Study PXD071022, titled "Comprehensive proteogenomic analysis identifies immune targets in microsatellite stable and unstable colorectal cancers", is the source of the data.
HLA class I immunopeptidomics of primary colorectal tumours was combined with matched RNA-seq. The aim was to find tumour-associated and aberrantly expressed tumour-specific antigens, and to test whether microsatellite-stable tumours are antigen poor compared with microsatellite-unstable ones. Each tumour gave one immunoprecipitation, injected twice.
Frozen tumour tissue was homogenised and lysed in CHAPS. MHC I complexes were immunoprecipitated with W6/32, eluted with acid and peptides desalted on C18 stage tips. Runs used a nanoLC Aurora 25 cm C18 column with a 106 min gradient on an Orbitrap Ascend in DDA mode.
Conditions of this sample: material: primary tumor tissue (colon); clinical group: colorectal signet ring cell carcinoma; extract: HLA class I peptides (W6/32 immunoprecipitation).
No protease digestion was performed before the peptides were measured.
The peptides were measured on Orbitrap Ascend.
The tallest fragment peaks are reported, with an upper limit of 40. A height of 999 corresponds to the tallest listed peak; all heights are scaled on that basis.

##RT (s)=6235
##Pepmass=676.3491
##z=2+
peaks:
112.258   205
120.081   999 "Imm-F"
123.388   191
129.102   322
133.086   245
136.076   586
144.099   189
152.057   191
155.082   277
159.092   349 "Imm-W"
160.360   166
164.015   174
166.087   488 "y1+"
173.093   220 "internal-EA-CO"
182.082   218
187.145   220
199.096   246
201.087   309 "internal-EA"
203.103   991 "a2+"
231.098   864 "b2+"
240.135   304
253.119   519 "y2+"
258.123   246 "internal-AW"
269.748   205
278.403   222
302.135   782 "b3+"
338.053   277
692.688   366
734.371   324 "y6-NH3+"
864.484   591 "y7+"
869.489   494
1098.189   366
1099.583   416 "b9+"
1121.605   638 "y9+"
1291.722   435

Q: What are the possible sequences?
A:
1. TEAWLQEKLSF | 0.99

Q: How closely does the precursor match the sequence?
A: Compared with the calculated m/z (676.3483), the error amounts to +1.2 ppm.

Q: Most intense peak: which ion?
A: m/z 120.081, ion Imm-F, the immonium ion of phenylalanine.

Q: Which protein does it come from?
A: Glia maturation factor gamma (GMFG, O60234), residues 130 to 140.